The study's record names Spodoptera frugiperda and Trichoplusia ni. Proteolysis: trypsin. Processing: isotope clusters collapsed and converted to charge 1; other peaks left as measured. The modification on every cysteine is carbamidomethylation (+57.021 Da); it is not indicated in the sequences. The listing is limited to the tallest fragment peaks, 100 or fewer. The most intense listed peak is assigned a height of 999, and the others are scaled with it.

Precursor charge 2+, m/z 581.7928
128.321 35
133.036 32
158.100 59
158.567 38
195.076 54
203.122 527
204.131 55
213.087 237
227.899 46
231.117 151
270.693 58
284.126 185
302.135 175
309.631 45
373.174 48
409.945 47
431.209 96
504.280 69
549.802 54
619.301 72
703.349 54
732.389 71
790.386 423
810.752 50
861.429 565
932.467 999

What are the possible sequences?
MVAEIDKGDGK - 0.99

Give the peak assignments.
a(2) 203.12, y(2) 204.13, b(2) 231.12, y(3)-NH3 302.14, y(5) 504.28, y(6) 619.30, y(7) 732.39, y(8) 861.43, y(9) 932.47

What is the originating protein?
Caltractin (LOC113508345, A0A7E5X1Q6, Trichoplusia ni), residues 78 to 88.

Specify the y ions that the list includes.
y2, y5, y6, y7, y8 and y9.

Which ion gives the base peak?
m/z 932.467 corresponds to y(9), i.e. the last 9 residues (AEIDKGDGK), charge 1+.

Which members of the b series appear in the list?
b2.